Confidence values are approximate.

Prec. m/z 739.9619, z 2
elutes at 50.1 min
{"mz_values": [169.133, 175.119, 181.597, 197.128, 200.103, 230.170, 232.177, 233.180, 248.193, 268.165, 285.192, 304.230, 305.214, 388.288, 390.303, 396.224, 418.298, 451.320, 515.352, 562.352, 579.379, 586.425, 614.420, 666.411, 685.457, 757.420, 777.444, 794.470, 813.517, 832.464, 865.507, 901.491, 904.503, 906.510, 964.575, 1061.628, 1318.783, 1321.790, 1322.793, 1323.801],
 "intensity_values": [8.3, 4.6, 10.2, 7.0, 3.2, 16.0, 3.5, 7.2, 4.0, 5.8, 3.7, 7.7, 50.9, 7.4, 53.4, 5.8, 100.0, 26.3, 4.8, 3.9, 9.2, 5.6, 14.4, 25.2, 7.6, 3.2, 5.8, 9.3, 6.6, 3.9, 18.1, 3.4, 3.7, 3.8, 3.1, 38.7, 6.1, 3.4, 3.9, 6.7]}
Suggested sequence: (tmtpro)-LPVAQSQK(tmtpro), 99%
Monoisotopic mass: 1477.9114 Da
Error: -1.4 ppm
Source protein: MICOS complex subunit Mic60 (Immt, Q8CAQ8)
Protein positions: 123-130
Taxon: Mus musculus
Neutral mass: 1477.909 Da
Residues the ladder does not order: none
Assigned peaks:
mz,ion
169.133,internal PV-CO
197.128,internal PV
200.103,internal AQ
268.165,internal PVA
305.214,intact tag
390.303,a1
396.224,internal PVAQ
418.298,b1
451.320,y1
515.352,b2
562.352,y2-NH3
579.379,y2
586.425,a3
614.420,b3
666.411,y3
685.457,b4
777.444,y4-NH3
794.470,y4
813.517,b5
865.507,y5
964.575,y6
1061.628,y7

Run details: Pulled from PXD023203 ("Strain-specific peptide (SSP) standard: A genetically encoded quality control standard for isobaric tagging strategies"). Organism(s): Mus musculus. Conditions of this sample: material: liver; mixed channels: liver from 8 mouse strains (129S1/SvImJ, A/J, C57BL/6J, CAST/EiJ, NOD/ShiLtJ, NZO/HlLtJ, PWK/PhJ, WSB/EiJ). Proteolysis was carried out with trypsin. The mass spectrometer used was Orbitrap Eclipse, with HCD as the fragmentation method.